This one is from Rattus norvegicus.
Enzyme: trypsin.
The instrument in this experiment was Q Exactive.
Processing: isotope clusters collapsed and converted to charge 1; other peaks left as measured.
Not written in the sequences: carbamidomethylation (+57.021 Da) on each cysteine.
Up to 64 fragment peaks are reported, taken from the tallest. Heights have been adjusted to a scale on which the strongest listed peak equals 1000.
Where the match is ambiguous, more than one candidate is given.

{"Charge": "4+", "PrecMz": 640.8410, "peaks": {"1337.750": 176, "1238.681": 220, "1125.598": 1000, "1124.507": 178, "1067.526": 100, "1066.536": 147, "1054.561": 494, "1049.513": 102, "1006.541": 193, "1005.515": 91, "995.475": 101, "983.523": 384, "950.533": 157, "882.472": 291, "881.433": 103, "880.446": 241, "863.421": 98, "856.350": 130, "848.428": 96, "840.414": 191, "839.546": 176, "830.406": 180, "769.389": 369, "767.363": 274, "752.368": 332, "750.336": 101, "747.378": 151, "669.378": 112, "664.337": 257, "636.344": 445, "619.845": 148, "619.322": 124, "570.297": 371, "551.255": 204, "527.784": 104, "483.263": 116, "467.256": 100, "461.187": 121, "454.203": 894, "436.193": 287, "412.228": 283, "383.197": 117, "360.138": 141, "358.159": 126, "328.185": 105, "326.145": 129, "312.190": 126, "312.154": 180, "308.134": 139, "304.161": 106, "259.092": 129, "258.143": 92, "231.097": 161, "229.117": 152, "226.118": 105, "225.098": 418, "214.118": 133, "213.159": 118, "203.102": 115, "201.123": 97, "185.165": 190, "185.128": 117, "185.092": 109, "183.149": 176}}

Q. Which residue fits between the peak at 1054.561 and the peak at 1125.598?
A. It works out to 71.037, which fits alanine (A) (residue mass 71.037).

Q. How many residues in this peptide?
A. 24 residues.

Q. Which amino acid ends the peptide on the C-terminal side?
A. Lysine (K)

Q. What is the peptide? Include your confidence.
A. SHTQPITTEEVVIAATLQASAHQK (almost certain, 99%)

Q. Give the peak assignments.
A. 185.092 int. TT-18; 185.128 int. IA; 185.165 int. VI-28; 201.123 int. EV-28; 203.102 int. TT; 213.159 int. VI; 225.098 b2; 226.118 int. QP; 229.117 int. EV; 231.097 int. TE; 258.143 y2-17; 259.092 int. EE; 308.134 b3-18; 312.190 int. PIT; 326.145 b3; 328.185 int. EVV; 358.159 int. EEV; 360.138 int. TEE; 383.197 b7^2; 412.228 y3; 436.193 b4-18; 454.203 b4; 461.187 int. TTEE; 483.263 y4; 527.784 y10^2; 551.255 b5; 570.297 y5; 619.845 y12^2; 636.344 a6; 664.337 b6; 669.378 y13^2; 747.378 b7-18; 752.368 y7-17; 769.389 y7; 848.428 b8-18; 882.472 y8; 983.523 y9; 995.475 b9; 1054.561 y10; 1066.536 b21-17^2; 1124.507 b10; 1125.598 y11; 1238.681 y12; 1337.750 y13

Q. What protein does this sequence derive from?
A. Supervillin (Svil, A0A8I5ZT25), residues 633 to 656.

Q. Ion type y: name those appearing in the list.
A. y3, y4, y5, y7, y8, y9, y10, y11, y12 and y13.

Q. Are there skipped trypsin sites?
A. None were missed.

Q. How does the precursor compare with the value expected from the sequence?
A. The mass error is +2.2 ppm, as the calculated m/z is 640.8396.